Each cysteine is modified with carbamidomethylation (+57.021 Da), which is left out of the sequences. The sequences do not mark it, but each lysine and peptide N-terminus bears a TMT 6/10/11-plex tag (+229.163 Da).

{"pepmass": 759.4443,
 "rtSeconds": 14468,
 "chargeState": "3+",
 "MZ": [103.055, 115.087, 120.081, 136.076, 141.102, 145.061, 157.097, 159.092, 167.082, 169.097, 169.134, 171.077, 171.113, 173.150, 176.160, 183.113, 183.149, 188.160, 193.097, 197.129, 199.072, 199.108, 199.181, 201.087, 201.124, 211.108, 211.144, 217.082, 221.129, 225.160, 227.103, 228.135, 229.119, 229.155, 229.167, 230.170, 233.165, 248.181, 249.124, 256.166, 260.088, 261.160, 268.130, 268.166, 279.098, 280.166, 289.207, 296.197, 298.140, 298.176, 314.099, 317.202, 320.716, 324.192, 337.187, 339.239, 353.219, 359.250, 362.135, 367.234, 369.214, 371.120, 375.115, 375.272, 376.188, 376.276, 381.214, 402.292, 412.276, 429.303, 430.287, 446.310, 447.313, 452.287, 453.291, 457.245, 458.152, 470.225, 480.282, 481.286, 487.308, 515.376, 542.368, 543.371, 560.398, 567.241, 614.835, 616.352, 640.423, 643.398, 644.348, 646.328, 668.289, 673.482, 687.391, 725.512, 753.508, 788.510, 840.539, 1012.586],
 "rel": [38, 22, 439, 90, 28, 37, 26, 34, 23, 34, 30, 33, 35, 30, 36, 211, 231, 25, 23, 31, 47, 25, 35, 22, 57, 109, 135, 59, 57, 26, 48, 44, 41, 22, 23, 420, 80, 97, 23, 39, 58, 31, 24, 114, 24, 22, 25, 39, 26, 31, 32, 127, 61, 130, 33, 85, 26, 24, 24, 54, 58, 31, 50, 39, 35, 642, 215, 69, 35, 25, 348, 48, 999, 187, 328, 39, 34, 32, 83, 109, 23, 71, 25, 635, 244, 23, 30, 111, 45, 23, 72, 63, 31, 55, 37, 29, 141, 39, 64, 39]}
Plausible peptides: {"SLLPISGDDTFLDLIAK": "99%"}
Chemical formula: C99[13C]8H176N20[15N]2O31
Calculated monoisotopic mass: 2275.3081 Da
Bonds covered: 12 of 16
Annotated peaks: 447.313 = y2+, 376.276 = y1+, 543.371 = b3+, 120.081 = imm. F, 230.170 = cleaved tag, 430.287 = b2+, 560.398 = y3+, 183.149 = internal LP-CO, 183.113 = internal IS-H2O, 753.508 = b5+, 211.144 = internal LP, 317.202 = b1+, 616.352 = y15+++, 233.165 = internal FL-CO, 515.376 = a3+, 402.292 = a2+, 840.539 = b6+, 217.082 = internal DT, 260.088 = internal SGD, 221.129 = internal TF-CO, 201.124 = internal IS, 673.482 = y4+, 375.115 = internal SGDD, 199.072 = internal DT-H2O, 640.423 = b4+, 229.119 = internal LD, 788.510 = y5+, 1012.586 = b8+, 145.061 = internal SG, 376.188 = internal FLD, 412.276 = b2-H2O+, 470.225 = internal PISGD, 261.160 = internal FL, 298.176 = internal PIS, 725.512 = a5+, 429.303 = y2-H2O+, 289.207 = a1+, 359.250 = y1-NH3+, 249.124 = internal TF, 280.166 = internal PIS-H2O

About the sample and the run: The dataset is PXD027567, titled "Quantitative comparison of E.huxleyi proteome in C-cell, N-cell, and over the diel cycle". Taxon: Emiliania huxleyi. Proteins were subjected to digestion with trypsin. Precursors were fragmented using HCD; instrument: Q Exactive HF.